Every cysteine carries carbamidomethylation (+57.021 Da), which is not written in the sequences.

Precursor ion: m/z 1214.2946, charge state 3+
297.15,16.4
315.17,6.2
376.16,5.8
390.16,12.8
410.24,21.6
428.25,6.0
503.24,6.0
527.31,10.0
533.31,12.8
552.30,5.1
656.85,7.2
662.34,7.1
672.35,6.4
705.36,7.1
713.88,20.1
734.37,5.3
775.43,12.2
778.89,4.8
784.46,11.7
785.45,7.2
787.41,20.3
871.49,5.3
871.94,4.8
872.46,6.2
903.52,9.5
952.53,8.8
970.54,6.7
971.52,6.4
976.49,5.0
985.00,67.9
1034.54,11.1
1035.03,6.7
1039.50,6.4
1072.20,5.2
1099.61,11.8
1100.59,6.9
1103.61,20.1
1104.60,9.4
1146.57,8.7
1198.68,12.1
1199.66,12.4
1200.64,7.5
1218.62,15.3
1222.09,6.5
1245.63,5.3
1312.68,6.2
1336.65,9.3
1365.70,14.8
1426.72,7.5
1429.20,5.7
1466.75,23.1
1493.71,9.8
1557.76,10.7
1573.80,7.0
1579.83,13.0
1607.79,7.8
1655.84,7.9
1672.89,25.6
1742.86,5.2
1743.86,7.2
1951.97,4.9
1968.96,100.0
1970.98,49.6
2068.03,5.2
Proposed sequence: NLSIVKESVEVNNFVPEYLTFDAEKLEGSLTR - very strong
Modifications: none
Formula: C163H258N40O54
Backbone bonds with an ion: 23 of 31
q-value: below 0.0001
Source protein: Small ribosomal subunit protein uS4 (rpsD, A0ABM5LZZ5)
Location: 147-178
Species: Bacillus atrophaeus
Precursor neutral mass: 3639.862 Da
Assigned peaks:
297.15,16.4 [b3-H2O]
315.17,6.2 [b3]
376.16,5.8 [NNF internal]
390.16,12.8 [PEY internal]
410.24,21.6 [b4-H2O]
428.25,6.0 [b4]
503.24,6.0 [PEYL internal]
527.31,10.0 [b5]
533.31,12.8 [y5]
552.30,5.1 [y10^2+]
656.85,7.2 [b12^2+]
662.34,7.1 [y6]
672.35,6.4 [none]
705.36,7.1 [b13-NH3^2+]
713.88,20.1 [b13^2+]
734.37,5.3 [none]
775.43,12.2 [y7]
778.89,4.8 [b14-NH3^2+]
784.46,11.7 [b7]
785.45,7.2 [none]
787.41,20.3 [b14^2+]
871.49,5.3 [b8]
871.94,4.8 [y15^2+]
872.46,6.2 [none]
903.52,9.5 [y8]
952.53,8.8 [b9-H2O]
970.54,6.7 [b9]
971.52,6.4 [none]
976.49,5.0 [y17-NH3^2+]
985.00,67.9 [y17^2+]
1034.54,11.1 [y18^2+]
1035.03,6.7 [none]
1039.50,6.4 [none]
1072.20,5.2 [none]
1099.61,11.8 [b10]
1100.59,6.9 [none]
1103.61,20.1 [y10]
1104.60,9.4 [none]
1146.57,8.7 [none]
1198.68,12.1 [b11]
1199.66,12.4 [none]
1200.64,7.5 [y11-H2O]
1218.62,15.3 [y11]
1222.09,6.5 [y21^2+]
1245.63,5.3 [none]
1312.68,6.2 [b12]
1336.65,9.3 [none]
1365.70,14.8 [y12]
1426.72,7.5 [b13]
1429.20,5.7 [y25^2+]
1466.75,23.1 [y13]
1493.71,9.8 [y26^2+]
1557.76,10.7 [y27^2+]
1573.80,7.0 [b14]
1579.83,13.0 [y14]
1607.79,7.8 [none]
1655.84,7.9 [b15-NH3]
1672.89,25.6 [b15]
1742.86,5.2 [y15]
1743.86,7.2 [y15 M+1]
1951.97,4.9 [y17-NH3]
1968.96,100.0 [y17]
1970.98,49.6 [none]
2068.03,5.2 [y18]

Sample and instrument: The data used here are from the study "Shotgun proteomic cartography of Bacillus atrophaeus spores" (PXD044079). The sample is from Bacillus atrophaeus ATCC 9372. Sample conditions: strain: ATCC 9372; material: spores; extract: SDS-PAGE single band, trypsin digest. Enzymatic digestion was performed using trypsin. Instrument = Q Exactive HF.